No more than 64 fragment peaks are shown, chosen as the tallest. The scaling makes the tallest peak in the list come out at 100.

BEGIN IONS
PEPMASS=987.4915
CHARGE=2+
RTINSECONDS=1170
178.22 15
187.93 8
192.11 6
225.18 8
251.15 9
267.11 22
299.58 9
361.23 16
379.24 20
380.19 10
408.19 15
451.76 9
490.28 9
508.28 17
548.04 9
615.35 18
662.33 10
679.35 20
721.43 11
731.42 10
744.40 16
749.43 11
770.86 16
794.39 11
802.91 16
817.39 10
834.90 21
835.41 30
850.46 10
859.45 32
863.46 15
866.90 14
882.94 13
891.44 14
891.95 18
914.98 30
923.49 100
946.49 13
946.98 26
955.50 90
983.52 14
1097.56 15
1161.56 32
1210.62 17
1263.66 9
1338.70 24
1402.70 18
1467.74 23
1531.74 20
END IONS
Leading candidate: KLHEQLNGM[Oxidation]VETQM[Oxidation]RK (0.90)
Mods: oxidation on M9 and oxidation on M14
Molecular formula: C81H140N26O27S2
Share of listed intensity explained: 43%
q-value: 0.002
Protein's organism: Flavobacterium johnsoniae
Residues the ladder does not order: K1-L2, Q5-L6, G8-E11, T12-K16
Peak identities:
y5 679.35
y14^2 866.90
b3 379.24
b4 508.28
b6 749.43
b7 863.46
y5-CH4SO 615.35
y5-NH3 662.33
y6-CH4SO 744.40
y10-CH4SO 1161.56
y12-CH4SO 1402.70
y13-CH4SO 1531.74
y14-CH4SO^2 834.90
b3-H2O 361.23
b4-H2O 490.28
b6-H2O 731.42
a6 721.43
precursor-CH4SO^2 955.50
y14-CH4SO^2+i 835.41

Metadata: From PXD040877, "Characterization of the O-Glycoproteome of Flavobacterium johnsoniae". Organism(s): Flavobacterium johnsoniae UW101. Sample conditions: strain: UW101; material: soluble fraction; extract: SDS-PAGE gel bands, trypsin digest. Proteolysis was carried out with trypsin. The measurements were made on Orbitrap Fusion Lumos.